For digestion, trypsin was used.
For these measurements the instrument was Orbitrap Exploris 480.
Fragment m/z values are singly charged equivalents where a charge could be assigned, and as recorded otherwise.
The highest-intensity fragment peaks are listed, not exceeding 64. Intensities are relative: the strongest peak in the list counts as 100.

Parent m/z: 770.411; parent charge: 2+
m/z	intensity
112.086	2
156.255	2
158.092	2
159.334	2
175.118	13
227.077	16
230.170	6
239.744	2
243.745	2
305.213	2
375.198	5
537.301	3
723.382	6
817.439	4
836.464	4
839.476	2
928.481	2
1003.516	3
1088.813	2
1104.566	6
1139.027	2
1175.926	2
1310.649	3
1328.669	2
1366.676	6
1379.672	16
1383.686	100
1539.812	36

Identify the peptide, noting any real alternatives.
(+304.21)-MTWLLSEAER
Estimated confidence: 99%

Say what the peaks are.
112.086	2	Imm-R-NH3
156.255	2	n/a
158.092	2	y1-NH3
159.334	2	n/a
175.118	13	y1
227.077	16	n/a
230.170	6	n/a
239.744	2	n/a
243.745	2	n/a
305.213	2	cleaved tag
375.198	5	y3
537.301	3	b2
723.382	6	b3
817.439	4	y7
836.464	4	b4
839.476	2	n/a
928.481	2	n/a
1003.516	3	y8
1088.813	2	n/a
1104.566	6	y9
1139.027	2	n/a
1175.926	2	n/a
1310.649	3	n/a
1328.669	2	n/a
1366.676	6	n/a
1379.672	16	n/a
1383.686	100	n/a
1539.812	36	p

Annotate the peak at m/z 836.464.
Ion b4 is the peak at m/z 836.464: the first 4 residues (MTWL), charge 1+.

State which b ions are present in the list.
b2, b3 and b4.

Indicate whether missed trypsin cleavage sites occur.
None present.